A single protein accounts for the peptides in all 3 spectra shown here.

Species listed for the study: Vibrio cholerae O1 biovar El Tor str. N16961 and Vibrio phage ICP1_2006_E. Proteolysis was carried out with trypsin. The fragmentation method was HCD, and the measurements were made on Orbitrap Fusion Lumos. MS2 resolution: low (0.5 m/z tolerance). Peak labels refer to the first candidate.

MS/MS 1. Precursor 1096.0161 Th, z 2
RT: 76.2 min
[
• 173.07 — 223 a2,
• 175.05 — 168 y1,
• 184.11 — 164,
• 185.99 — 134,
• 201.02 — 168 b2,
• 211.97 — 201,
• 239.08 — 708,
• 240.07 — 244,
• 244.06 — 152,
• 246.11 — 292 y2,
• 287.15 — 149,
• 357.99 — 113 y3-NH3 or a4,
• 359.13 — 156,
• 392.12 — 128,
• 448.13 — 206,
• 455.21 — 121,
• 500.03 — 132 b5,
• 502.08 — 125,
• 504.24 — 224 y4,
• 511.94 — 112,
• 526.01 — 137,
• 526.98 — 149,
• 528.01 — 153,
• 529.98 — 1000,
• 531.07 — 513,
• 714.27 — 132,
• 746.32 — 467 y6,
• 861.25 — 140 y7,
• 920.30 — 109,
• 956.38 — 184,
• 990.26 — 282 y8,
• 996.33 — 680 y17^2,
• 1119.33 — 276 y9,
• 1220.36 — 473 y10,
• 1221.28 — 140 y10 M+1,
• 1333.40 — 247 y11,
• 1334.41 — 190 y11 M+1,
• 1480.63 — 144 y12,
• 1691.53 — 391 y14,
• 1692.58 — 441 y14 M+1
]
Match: VTGQNPNFLTEEDIEEEAR
Reliability: firm, 99%

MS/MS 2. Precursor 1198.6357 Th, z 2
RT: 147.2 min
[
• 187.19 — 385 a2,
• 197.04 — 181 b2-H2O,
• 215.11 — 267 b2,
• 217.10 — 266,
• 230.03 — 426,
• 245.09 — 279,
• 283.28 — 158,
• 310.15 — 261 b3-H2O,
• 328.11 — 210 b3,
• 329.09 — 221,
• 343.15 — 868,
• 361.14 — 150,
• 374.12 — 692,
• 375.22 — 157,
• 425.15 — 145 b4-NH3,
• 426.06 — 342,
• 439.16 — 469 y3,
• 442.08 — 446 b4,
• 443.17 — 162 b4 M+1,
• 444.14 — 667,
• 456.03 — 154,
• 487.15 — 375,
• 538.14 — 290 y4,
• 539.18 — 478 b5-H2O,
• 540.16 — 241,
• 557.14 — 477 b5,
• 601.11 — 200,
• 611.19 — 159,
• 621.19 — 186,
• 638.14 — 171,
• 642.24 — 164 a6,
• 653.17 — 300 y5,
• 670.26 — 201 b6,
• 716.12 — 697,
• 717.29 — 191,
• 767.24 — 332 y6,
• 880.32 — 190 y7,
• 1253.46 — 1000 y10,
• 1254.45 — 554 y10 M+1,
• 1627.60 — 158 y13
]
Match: ITINDIVFNIPFEINDVYEK
Reliability: firm, 99%

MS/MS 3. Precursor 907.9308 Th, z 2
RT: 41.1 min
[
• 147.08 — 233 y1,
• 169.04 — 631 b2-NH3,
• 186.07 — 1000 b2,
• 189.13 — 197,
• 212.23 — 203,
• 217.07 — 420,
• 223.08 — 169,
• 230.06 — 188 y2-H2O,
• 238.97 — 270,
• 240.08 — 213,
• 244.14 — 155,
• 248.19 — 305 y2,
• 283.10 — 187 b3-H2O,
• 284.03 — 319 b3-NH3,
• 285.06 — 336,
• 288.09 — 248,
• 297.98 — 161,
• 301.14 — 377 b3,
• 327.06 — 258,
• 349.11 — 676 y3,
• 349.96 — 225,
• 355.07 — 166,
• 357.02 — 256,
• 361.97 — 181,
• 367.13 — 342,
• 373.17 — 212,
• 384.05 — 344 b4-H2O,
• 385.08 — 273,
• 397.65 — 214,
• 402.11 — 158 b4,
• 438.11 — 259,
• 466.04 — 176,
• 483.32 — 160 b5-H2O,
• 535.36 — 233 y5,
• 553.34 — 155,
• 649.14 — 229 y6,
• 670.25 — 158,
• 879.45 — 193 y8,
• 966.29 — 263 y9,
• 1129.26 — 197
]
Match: GQDTVGQYSETNSVTTK
Reliability: firm, 99%

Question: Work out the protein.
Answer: Uncharacterized protein ORF126 (ORF126, F1D1E9, Vibrio phage).

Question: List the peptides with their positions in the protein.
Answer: GQDTVGQYSETNSVTTK (108-124), ITINDIVFNIPFEINDVYEK (130-149), VTGQNPNFLTEEDIEEEAR (150-168).

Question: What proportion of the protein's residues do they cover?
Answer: A total of 56 of 185 residues (30%).